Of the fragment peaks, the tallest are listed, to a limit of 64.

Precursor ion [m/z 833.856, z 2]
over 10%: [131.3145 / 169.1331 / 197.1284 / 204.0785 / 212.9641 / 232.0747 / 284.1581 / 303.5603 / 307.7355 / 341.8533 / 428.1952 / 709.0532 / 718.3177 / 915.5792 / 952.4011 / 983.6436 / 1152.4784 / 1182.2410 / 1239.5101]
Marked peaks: 952.40 -> y9, 1152.48 -> y11 +AE, 1239.51 -> y12 +S, 718.32 -> y14 2+ +PV, 232.07 -> b2 +GC[Propionamide], 428.20 -> b4 +PV, 204.08 -> a2, 169.13 -> int(PV-CO), 197.13 -> int(PV), 284.16 -> int(PVS)
First choice: GC[Propionamide]PVSAEPSDSTC[Propionamide]GSK (90%)
Molecular formula: C65H107N19O28S2
Monoisotopic mass: 1665.6974 Da
Explained intensity: 66%
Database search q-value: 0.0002
From protein: Holocytochrome c-type synthase (HCCS, A5PJG7)
Taxon: Bos taurus
Neutral mass: 1665.697 Da

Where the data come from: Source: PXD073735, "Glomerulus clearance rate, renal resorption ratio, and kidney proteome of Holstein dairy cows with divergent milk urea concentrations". Origin (species): Bos taurus. The protease here was trypsin. MS/MS acquired on Q Exactive HF.